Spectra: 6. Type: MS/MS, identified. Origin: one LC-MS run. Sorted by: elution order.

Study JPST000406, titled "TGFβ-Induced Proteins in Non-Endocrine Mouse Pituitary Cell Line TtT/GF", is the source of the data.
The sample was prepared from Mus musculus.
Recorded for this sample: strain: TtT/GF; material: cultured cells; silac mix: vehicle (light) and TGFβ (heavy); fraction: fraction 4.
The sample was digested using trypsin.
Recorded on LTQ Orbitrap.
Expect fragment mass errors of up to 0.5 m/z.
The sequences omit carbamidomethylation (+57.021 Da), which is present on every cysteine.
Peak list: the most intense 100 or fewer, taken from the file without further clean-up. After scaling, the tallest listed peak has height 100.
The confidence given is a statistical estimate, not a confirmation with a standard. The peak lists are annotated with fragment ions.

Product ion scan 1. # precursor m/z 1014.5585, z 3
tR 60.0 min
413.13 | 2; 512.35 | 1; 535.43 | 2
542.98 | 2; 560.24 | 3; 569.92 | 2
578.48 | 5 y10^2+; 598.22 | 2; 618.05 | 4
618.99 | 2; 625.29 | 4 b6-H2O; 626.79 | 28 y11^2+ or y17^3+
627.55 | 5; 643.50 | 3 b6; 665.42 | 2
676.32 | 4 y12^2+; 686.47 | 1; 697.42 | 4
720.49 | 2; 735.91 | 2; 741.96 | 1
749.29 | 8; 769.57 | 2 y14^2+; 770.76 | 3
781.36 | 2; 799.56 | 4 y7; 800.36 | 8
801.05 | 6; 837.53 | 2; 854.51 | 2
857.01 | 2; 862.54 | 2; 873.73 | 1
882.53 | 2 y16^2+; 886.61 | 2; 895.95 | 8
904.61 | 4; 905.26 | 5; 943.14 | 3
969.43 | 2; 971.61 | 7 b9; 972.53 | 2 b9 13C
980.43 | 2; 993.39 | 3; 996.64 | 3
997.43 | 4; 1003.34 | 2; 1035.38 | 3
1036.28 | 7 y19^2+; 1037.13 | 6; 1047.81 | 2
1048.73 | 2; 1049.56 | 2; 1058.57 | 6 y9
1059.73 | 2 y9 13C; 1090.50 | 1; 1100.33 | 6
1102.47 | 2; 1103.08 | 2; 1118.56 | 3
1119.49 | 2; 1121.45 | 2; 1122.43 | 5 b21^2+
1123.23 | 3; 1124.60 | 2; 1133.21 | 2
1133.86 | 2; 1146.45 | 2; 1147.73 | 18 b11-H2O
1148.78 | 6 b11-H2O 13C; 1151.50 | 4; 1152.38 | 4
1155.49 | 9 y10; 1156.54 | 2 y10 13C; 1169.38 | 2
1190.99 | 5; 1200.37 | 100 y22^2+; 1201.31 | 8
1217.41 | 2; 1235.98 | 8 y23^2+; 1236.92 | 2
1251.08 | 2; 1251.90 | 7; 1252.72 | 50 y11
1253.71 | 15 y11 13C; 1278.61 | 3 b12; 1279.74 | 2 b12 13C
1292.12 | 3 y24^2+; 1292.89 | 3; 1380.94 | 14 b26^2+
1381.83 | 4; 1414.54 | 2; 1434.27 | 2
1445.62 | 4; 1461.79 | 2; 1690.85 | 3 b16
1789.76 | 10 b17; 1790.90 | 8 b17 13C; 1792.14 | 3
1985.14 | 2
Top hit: LTDELAPPK(+6)PPLPEGEVPPPR(+6)PPPPEEK(+6), 99%
Modified residues: a heavy SILAC label on K9, a heavy SILAC label on R21 and a heavy SILAC label on K28
Measured neutral mass: 3040.654 Da

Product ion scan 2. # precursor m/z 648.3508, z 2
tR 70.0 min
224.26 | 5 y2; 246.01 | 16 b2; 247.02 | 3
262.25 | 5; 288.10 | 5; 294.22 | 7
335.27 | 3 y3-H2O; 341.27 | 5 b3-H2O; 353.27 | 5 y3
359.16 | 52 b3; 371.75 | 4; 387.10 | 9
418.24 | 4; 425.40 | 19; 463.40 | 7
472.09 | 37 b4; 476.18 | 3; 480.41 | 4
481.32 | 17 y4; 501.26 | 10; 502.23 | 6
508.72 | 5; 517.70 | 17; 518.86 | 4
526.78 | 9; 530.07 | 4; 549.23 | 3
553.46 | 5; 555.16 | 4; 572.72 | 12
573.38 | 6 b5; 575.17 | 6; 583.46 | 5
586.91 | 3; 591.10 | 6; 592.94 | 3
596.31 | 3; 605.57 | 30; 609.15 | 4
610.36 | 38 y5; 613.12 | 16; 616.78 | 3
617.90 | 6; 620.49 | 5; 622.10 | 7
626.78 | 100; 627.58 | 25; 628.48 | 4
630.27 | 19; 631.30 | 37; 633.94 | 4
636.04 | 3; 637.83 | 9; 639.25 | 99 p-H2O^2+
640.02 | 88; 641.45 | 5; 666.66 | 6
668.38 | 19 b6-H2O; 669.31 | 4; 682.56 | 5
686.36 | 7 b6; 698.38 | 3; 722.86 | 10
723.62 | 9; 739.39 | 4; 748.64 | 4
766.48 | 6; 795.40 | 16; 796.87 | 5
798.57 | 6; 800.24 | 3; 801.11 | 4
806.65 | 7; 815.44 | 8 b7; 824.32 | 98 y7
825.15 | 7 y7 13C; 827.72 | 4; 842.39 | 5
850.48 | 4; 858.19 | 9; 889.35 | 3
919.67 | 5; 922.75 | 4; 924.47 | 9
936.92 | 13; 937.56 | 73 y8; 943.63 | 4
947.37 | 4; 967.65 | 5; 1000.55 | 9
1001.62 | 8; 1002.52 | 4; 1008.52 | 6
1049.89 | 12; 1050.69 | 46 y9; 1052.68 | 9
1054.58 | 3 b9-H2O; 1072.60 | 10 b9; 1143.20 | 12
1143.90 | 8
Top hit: NMLLTLEQEAK(+6), 99%
Modified residues: a heavy SILAC label on K11
Measured neutral mass: 1294.687 Da

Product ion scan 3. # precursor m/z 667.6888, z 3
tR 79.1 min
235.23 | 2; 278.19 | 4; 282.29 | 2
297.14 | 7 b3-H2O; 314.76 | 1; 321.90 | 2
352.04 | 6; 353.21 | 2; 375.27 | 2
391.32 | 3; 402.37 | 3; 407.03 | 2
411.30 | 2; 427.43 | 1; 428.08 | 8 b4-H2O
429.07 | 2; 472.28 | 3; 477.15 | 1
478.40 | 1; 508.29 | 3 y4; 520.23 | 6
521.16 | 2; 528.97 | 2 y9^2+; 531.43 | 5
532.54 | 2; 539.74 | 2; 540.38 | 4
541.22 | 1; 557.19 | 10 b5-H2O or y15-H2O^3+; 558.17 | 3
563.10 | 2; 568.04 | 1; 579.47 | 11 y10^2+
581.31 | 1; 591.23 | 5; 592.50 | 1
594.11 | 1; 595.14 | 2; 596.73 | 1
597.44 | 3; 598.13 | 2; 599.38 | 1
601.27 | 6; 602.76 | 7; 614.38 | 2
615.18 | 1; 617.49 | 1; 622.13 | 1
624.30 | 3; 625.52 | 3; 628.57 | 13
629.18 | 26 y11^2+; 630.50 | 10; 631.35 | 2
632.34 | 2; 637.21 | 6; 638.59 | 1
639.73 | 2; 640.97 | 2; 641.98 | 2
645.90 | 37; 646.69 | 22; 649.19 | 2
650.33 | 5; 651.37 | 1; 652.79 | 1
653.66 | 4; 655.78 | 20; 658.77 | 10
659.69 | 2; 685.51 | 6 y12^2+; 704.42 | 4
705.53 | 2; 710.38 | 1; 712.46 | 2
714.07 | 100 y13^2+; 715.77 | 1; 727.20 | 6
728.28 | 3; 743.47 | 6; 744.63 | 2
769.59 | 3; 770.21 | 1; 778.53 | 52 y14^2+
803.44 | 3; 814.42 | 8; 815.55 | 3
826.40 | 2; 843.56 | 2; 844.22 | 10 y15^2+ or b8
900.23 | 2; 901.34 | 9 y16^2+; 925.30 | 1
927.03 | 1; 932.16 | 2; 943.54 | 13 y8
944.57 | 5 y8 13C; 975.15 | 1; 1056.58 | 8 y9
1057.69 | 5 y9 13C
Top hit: EANMEGIVTIMGLK(+6)PETR(+6), 99%
Modified residues: a heavy SILAC label on K14 and a heavy SILAC label on R18
Measured neutral mass: 2000.045 Da

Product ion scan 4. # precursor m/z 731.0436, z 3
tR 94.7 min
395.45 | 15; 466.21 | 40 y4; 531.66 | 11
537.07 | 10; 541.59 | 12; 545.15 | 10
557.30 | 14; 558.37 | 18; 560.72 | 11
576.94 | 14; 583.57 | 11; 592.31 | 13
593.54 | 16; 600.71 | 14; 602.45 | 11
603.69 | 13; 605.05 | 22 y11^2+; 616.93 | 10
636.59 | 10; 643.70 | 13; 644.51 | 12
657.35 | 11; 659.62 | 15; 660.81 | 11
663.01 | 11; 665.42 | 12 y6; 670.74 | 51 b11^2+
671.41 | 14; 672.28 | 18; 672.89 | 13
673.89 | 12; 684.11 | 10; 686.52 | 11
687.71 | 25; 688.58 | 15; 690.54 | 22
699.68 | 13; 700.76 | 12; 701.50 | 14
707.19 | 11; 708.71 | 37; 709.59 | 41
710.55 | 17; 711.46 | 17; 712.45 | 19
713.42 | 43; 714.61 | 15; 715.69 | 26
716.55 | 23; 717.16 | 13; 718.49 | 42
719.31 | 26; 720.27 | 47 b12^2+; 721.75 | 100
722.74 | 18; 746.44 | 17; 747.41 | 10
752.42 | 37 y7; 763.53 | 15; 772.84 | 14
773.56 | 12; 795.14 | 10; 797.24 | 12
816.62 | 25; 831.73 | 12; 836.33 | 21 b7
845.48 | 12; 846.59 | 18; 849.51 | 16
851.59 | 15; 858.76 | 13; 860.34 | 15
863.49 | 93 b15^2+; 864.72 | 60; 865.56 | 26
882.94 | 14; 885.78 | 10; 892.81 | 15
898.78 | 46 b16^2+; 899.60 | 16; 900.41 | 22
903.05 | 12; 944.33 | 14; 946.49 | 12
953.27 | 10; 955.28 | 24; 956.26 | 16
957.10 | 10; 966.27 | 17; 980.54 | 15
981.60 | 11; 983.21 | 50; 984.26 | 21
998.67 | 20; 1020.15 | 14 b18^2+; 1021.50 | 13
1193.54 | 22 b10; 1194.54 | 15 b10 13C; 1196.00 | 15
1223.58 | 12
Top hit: LGVENCYFPIFVSQAALEK(+6), 90%
Modified residues: a heavy SILAC label on K19
Measured neutral mass: 2190.109 Da

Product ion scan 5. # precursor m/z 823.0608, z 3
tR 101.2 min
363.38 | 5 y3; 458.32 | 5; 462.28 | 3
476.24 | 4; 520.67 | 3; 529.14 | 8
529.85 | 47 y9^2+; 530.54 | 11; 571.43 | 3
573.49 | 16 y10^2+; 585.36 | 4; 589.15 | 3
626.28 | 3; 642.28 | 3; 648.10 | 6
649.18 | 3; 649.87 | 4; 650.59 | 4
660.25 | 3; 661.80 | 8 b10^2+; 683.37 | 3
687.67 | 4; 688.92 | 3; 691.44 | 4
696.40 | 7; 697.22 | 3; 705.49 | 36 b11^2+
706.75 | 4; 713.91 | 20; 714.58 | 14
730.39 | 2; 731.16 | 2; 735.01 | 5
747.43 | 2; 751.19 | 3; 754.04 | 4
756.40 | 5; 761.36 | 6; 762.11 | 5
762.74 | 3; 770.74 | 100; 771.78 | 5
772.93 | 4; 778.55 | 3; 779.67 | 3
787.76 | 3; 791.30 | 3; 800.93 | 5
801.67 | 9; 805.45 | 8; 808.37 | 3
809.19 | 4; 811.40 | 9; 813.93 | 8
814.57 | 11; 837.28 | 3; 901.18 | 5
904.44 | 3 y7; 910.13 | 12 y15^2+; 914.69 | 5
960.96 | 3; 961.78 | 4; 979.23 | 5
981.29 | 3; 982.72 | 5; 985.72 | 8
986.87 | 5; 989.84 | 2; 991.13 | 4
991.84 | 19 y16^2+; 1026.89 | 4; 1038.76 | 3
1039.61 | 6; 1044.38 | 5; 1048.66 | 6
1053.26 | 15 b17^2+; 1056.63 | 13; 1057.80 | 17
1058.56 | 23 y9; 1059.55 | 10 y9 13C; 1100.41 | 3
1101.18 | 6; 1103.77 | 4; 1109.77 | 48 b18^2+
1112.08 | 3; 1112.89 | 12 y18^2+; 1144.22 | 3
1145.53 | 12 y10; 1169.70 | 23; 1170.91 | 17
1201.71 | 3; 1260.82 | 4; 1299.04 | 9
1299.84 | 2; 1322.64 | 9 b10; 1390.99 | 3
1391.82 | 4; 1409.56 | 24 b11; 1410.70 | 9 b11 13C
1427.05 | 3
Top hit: DQELYFFHELSPGSCFFLPK(+6), 99%
Modified residues: a heavy SILAC label on K20
Measured neutral mass: 2466.161 Da

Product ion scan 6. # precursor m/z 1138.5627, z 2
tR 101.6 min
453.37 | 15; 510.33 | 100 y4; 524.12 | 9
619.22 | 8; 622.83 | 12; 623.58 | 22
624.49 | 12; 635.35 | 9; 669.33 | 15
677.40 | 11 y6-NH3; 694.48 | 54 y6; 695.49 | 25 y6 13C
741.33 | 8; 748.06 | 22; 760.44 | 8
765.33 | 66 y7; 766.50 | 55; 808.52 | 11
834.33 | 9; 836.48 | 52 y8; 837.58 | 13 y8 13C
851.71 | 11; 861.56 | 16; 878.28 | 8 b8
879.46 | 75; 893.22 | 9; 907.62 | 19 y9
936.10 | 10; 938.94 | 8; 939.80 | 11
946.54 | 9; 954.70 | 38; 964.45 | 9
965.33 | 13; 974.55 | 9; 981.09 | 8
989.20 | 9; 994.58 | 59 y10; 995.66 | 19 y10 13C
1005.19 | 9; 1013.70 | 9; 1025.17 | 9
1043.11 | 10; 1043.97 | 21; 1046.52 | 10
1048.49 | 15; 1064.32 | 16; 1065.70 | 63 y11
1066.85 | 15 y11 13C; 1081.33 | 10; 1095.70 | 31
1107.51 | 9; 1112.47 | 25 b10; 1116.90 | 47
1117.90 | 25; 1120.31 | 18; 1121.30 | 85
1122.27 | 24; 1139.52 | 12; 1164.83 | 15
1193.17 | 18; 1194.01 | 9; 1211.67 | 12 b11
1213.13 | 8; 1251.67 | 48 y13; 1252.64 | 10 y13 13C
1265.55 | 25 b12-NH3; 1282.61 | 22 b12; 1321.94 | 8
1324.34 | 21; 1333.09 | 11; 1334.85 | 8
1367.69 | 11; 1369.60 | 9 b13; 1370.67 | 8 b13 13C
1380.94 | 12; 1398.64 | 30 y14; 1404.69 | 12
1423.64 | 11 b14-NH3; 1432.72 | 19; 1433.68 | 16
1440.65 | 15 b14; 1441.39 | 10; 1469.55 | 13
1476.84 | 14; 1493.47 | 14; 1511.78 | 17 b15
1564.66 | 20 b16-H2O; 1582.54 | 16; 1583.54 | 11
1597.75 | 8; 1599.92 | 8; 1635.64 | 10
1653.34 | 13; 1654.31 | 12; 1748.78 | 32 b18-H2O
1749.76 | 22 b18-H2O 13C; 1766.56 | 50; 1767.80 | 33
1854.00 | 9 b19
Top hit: NFESLSEAFSVASAAAALSQNR(+6), 99%
Modified residues: a heavy SILAC label on R22
Measured neutral mass: 2275.111 Da